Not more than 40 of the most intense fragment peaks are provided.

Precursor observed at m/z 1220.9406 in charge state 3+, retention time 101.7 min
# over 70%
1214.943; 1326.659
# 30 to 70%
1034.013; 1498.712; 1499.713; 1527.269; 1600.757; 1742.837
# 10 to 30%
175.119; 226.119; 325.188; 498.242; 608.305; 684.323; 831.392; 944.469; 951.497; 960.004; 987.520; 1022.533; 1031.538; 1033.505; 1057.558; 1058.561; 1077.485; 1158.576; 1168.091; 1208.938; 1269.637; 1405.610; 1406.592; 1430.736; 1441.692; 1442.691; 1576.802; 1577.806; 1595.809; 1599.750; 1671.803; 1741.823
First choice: (+43.01)-VTVEHPDKLEEKFPQVAATGDGPDIIFWAHDR (speculative, 35%)
Fragment matches: 175.119: y1 | 226.119: b2-H2O | 325.188: b3-H2O | 498.242: y4 | 684.323: y5 | 831.392: y6 | 944.469: y7 | 951.497: b16-H2O 2+ | 1022.533: b18-H2O 2+ | 1031.538: b18 2+ | 1033.505: y19 2+ | 1034.013: y19 2+ isotope | 1057.558: y8 | 1058.561: y8 isotope | 1168.091: b21 2+ | 1214.943: prec-H2O 3+ | 1269.637: y10 | 1326.659: y11 | 1430.736: b12-H2O | 1441.692: y12 | 1442.691: y12 isotope | 1498.712: y13 | 1499.713: y13 isotope | 1577.806: b13-H2O | 1595.809: b13 | 1599.750: y14 | 1600.757: y14 isotope | 1741.823: y16 | 1742.837: y16 isotope

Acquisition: organism=Homo sapiens. Conditions of this sample: material: recombinant DNMT3A1 (1-427) in complex with H3Kc36me2 nucleosomes; treatment: EDC/sulfo-NHS cross-linking; extract: gel bands above DNMT3A1 1-427, tryptic digest. Proteins were cut into peptides with trypsin. Spectra were acquired on Orbitrap Fusion Lumos.